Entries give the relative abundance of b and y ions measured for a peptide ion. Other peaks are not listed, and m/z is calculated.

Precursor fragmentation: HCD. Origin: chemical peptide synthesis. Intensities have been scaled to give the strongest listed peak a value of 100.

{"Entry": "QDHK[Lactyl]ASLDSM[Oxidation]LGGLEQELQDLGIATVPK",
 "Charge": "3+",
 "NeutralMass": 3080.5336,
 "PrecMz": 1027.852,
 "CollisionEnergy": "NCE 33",
 "peak_list": [[147.113,22,"y(1)"],[244.093,18,"b(2)"],[244.166,100,"y(2)"],[343.234,21,"y(3)"],[381.152,9,"b(3)"],[444.282,14,"y(4)"],[515.319,29,"y(5)"],[527.744,9,"b(9)^2"],[581.268,10,"b(4)"],[601.261,12,"b(10)^2"],[628.403,8,"y(6)"],[652.305,17,"b(5)"],[685.424,34,"y(7)"],[686.314,6,"b(12)^2"],[714.825,6,"b(13)^2"],[739.337,14,"b(6)"],[798.508,13,"y(8)"],[835.888,6,"b(15)^2"],[852.421,14,"b(7)"],[913.535,22,"y(9)"],[964.439,6,"b(17)^2"],[967.448,16,"b(8)"],[1041.594,32,"y(10)"],[1054.480,12,"b(9)"],[1154.678,27,"y(11)"],[1201.515,15,"b(10)"],[1283.721,17,"y(12)"],[1314.599,9,"b(11)"],[1371.621,6,"b(12)"],[1411.779,13,"y(13)"],[1428.642,11,"b(13)"],[1540.822,13,"y(14)"],[1670.769,8,"b(15)"],[1767.949,6,"y(17)"]]}

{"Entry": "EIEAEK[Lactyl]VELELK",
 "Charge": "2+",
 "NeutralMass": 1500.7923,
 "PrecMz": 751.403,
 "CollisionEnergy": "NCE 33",
 "peak_list": [[147.113,60,"y(1)"],[243.134,54,"b(2)"],[260.197,56,"y(2)"],[372.177,37,"b(3)"],[389.239,21,"y(3)"],[502.324,56,"y(4)"],[631.366,95,"y(5)"],[730.435,100,"y(6)"],[772.372,15,"b(6)"],[871.441,15,"b(7)"],[930.551,81,"y(7)"],[1059.593,54,"y(8)"],[1130.630,70,"y(9)"],[1259.673,66,"y(10)"]]}

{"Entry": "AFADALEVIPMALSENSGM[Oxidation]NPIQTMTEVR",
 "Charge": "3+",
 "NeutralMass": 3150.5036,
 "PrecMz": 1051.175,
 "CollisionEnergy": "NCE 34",
 "peak_list": [[175.119,44,"y(1)"],[219.113,23,"b(2)"],[274.187,41,"y(2)"],[290.150,6,"b(3)"],[403.230,19,"y(3)"],[405.177,25,"b(4)"],[476.214,17,"b(5)"],[504.278,28,"y(4)"],[589.298,17,"b(6)"],[635.318,26,"y(5)"],[718.341,24,"b(7)"],[736.366,62,"y(6)"],[817.409,22,"b(8)"],[864.424,61,"y(7)"],[930.493,5,"b(9)"],[977.508,13,"y(8)"],[1074.561,100,"y(9)"],[1111.516,4,"y(20)^2"],[1188.604,34,"y(10)"],[1392.661,11,"y(12)"],[1479.693,11,"y(13)"],[1593.736,11,"y(14)"],[1809.811,7,"y(16)"]]}

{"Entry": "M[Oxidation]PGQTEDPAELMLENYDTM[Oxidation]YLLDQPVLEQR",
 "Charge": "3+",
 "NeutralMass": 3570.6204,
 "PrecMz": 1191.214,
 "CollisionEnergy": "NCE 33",
 "peak_list": [[175.119,58,"y(1)"],[303.178,33,"y(2)"],[432.220,33,"y(3)"],[545.304,26,"y(4)"],[741.425,100,"y(6)"],[775.293,21,"b(7)"],[869.484,53,"y(7)"],[984.511,73,"y(8)"],[1072.425,42,"b(10)"],[1097.595,51,"y(9)"],[1185.509,15,"b(11)"],[1210.679,32,"y(10)"],[1316.550,17,"b(12)"],[1373.742,40,"y(11)"],[1429.634,16,"b(13)"],[1558.676,9,"b(14)"]]}

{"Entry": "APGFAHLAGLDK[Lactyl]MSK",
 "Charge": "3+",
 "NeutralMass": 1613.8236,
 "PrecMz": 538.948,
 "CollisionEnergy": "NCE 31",
 "peak_list": [[147.113,20,"y(1)"],[169.097,33,"b(2)"],[226.119,7,"b(3)"],[234.145,30,"y(2)"],[291.145,7,"b(6)^2"],[347.687,41,"b(7)^2"],[365.185,19,"y(3)"],[373.187,15,"b(4)"],[383.206,6,"b(8)^2"],[425.721,3,"y(7)^2"],[444.224,1,"b(5)"],[461.239,3,"y(8)^2"],[468.259,1,"b(10)^2"],[517.781,2,"y(9)^2"],[525.772,1,"b(11)^2"],[565.301,24,"y(4)"],[581.283,16,"b(6)"],[586.311,18,"y(10)^2"],[621.829,8,"y(11)^2"],[625.830,1,"b(12)^2"],[680.328,29,"y(5)"],[694.367,7,"b(7)"],[695.363,16,"y(12)^2"],[723.874,100,"y(13)^2"],[765.404,4,"b(8)"],[772.401,40,"y(14)^2"],[793.412,14,"y(6)"],[822.426,1,"b(9)"],[850.434,65,"y(7)"],[921.471,60,"y(8)"],[935.510,1,"b(10)"],[1034.555,7,"y(9)"]]}

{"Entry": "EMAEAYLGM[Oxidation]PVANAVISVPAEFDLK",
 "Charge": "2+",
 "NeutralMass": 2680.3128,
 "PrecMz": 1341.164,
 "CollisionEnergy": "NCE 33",
 "peak_list": [[147.113,11,"y(1)"],[260.197,12,"y(2)"],[332.127,7,"b(3)"],[375.224,6,"y(3)"],[522.292,9,"y(4)"],[532.207,6,"b(5)"],[651.335,6,"y(5)"],[695.271,5,"b(6)"],[819.425,100,"y(7)"],[865.376,7,"b(8)"],[918.493,14,"y(8)"],[1005.525,22,"y(9)"],[1118.609,14,"y(10)"],[1669.916,14,"y(16)"]]}

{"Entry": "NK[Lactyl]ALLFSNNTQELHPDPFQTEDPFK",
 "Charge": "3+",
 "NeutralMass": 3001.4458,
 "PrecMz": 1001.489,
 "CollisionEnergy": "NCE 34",
 "peak_list": [[147.113,11,"y(1)"],[294.181,12,"y(2)"],[315.166,100,"b(2)"],[386.203,70,"b(3)"],[391.234,58,"y(3)"],[499.287,20,"b(4)"],[506.261,6,"y(4)"],[554.769,2,"y(9)^2"],[736.351,8,"y(6)"],[864.410,5,"y(7)"],[1011.478,3,"y(8)"],[1108.531,53,"y(9)"],[1122.514,9,"y(19)^2"],[1184.582,5,"b(20)^2"],[1196.048,13,"y(20)^2"],[1252.590,4,"y(21)^2"],[1309.132,4,"y(22)^2"],[1320.611,41,"y(11)"],[1457.670,12,"y(12)"]]}

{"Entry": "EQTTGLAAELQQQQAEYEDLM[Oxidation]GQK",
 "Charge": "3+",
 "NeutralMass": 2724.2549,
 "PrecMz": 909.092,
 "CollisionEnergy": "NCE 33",
 "peak_list": [[147.113,52,"y(1)"],[258.108,51,"b(2)"],[332.193,43,"y(3)"],[479.228,56,"y(4)"],[592.312,33,"y(5)"],[630.309,35,"b(6)"],[707.339,50,"y(6)"],[772.384,54,"b(8)"],[836.382,42,"y(7)"],[999.445,100,"y(8)"],[1128.488,65,"y(9)"],[1199.525,79,"y(10)"],[1327.583,37,"y(11)"],[1583.701,29,"y(13)"]]}

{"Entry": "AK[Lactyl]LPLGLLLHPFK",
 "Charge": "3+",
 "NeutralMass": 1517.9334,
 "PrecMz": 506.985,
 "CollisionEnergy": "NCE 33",
 "peak_list": [[147.113,10,"y(1)"],[272.160,100,"b(2)"],[294.181,16,"y(2)"],[377.734,3,"y(6)^2"],[385.245,31,"b(3)"],[391.234,74,"y(3)"],[482.297,7,"b(4)"],[519.329,3,"y(9)^2"],[528.293,23,"y(4)"],[567.855,36,"y(10)^2"],[624.397,14,"y(11)^2"],[641.377,24,"y(5)"],[652.403,22,"b(6)"],[754.461,33,"y(6)"],[765.487,11,"b(7)"],[867.545,10,"y(7)"],[924.567,68,"y(8)"],[1037.651,30,"y(9)"],[1134.703,10,"y(10)"]]}

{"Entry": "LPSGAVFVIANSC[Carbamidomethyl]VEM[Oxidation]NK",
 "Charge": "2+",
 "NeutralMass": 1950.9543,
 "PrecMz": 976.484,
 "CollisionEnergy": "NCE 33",
 "peak_list": [[147.113,39,"y(1)"],[211.144,48,"b(2)"],[261.156,32,"y(2)"],[355.198,36,"b(4)"],[408.191,70,"y(3)"],[426.235,100,"b(5)"],[525.303,70,"b(6)"],[537.234,28,"y(4)"],[672.372,54,"b(7)"],[771.440,65,"b(8)"]]}

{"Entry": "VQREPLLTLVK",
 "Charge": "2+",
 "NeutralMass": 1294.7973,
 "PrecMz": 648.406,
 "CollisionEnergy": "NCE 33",
 "peak_list": [[147.113,100,"y(1)"],[228.134,5,"b(2)"],[246.181,39,"y(2)"],[305.669,3,"b(5)^2"],[359.265,12,"y(3)"],[362.211,3,"b(6)^2"],[384.235,5,"b(3)"],[418.753,8,"b(7)^2"],[460.313,11,"y(4)"],[469.277,31,"b(8)^2"],[513.278,9,"b(4)"],[525.819,8,"b(9)^2"],[573.397,3,"y(5)"],[610.331,2,"b(5)"],[723.415,17,"b(6)"],[783.534,6,"y(7)"],[836.499,17,"b(7)"],[912.576,3,"y(8)"],[937.547,60,"b(8)"],[1050.631,69,"b(9)"],[1068.678,3,"y(9)"],[1149.699,38,"b(10)"]]}

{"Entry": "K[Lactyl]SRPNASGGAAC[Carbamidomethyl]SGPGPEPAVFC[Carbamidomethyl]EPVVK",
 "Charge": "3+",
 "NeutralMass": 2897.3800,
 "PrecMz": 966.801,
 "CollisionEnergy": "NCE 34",
 "peak_list": [[147.113,37,"y(1)"],[173.128,17,"y(3)^2"],[246.181,21,"y(2)"],[442.302,100,"y(4)"],[444.257,17,"b(3)"],[464.236,51,"b(9)^2"],[499.754,40,"b(10)^2"],[535.273,18,"b(11)^2"],[571.345,21,"y(5)"],[726.389,12,"b(6)"],[791.900,39,"y(15)^2"],[998.501,42,"b(10)"],[1069.538,75,"b(11)"],[1373.623,37,"b(14)"],[1428.719,40,"y(13)"],[1582.793,25,"y(15)"]]}

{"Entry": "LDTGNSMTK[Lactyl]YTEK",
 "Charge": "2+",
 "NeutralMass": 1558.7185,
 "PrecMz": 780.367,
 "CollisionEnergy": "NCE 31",
 "peak_list": [[147.113,63,"y(1)"],[229.118,59,"b(2)"],[276.155,18,"y(2)"],[330.166,17,"b(3)"],[377.203,47,"y(3)"],[501.230,7,"b(5)"],[540.266,53,"y(4)"],[588.262,4,"b(6)"],[740.383,23,"y(5)"],[820.351,2,"b(8)"],[841.430,100,"y(6)"],[972.471,39,"y(7)"],[1059.503,39,"y(8)"],[1173.546,11,"y(9)"],[1230.567,24,"y(10)"],[1331.615,11,"y(11)"],[1446.642,4,"y(12)"]]}

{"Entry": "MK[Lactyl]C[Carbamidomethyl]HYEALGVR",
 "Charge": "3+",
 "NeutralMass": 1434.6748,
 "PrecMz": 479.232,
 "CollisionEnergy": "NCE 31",
 "peak_list": [[175.119,100,"y(1)"],[222.650,1,"y(4)^2"],[274.187,29,"y(2)"],[331.209,21,"y(3)"],[444.293,37,"y(4)"],[472.751,25,"y(8)^2"],[515.330,24,"y(5)"],[644.373,27,"y(6)"],[807.436,19,"y(7)"],[944.495,9,"y(8)"]]}